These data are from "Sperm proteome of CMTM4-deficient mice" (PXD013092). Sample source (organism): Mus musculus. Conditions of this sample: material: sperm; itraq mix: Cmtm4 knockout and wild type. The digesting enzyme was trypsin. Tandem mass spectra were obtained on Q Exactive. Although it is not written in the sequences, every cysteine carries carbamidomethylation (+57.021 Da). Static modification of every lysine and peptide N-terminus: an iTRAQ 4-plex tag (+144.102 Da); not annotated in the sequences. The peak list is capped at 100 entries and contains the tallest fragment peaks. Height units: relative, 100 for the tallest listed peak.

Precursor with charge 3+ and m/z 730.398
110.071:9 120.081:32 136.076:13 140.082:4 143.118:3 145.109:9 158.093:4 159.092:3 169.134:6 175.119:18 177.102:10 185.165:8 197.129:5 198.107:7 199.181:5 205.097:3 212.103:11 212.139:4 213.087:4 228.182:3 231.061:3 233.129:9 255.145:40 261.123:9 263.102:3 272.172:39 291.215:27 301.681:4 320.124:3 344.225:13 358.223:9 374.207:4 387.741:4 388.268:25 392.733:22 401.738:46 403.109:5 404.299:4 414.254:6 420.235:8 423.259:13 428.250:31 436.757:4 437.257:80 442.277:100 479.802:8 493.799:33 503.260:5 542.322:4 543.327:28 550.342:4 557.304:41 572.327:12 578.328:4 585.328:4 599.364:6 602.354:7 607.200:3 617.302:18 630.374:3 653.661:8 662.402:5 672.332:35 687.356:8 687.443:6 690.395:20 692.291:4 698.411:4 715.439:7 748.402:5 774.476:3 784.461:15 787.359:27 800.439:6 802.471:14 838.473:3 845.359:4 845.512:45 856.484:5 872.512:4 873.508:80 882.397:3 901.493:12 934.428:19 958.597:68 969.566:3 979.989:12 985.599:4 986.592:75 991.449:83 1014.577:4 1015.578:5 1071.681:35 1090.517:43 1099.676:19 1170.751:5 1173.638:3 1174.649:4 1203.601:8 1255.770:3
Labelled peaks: F immonium at 120.081, whole tag at 145.109, y1-NH3 at 158.093, y1 at 175.119, internal FG-CO at 177.102, internal FG at 205.097, internal DD at 231.061, y2-NH3 at 255.145, internal FD at 263.102, y2 at 272.172, b4(2+) at 301.681, internal GFD at 320.124, b5(2+) at 358.223, b6-H2O(2+) at 392.733, b6(2+) at 401.738, internal DDDG at 403.109, b7-H2O(2+) at 428.250, b7(2+) at 437.257, y4 at 442.277, b8(2+) at 493.799, b9(2+) at 550.342, y5 at 557.304, b4-NH3 at 585.328, b4 at 602.354, y6 at 672.332, a5 at 687.443, b5-NH3 at 698.411, b5 at 715.439, a6 at 774.476, b6-H2O at 784.461, y7 at 787.359, b6 at 802.471, a7 at 845.512, b7-NH3 at 856.484, b7 at 873.508, y8 at 934.428, a8 at 958.597, b8-NH3 at 969.566, b8 at 986.592, y9 at 991.449, a9 at 1071.681, y10 at 1090.517, b9 at 1099.676, y11 at 1203.601, b11 at 1255.770
Peptide call: RPFGISALIVGFDDDGIPR
ID confidence: confident
Bond coverage: 14 of 18 | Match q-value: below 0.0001 | From protein: Proteasome subunit alpha type-8 (Psma8, Q9CWH6) | Residues: 127-145 | Observed mass: 2188.172 Da | Residues the ladder does not order: R1-G4, G16-I17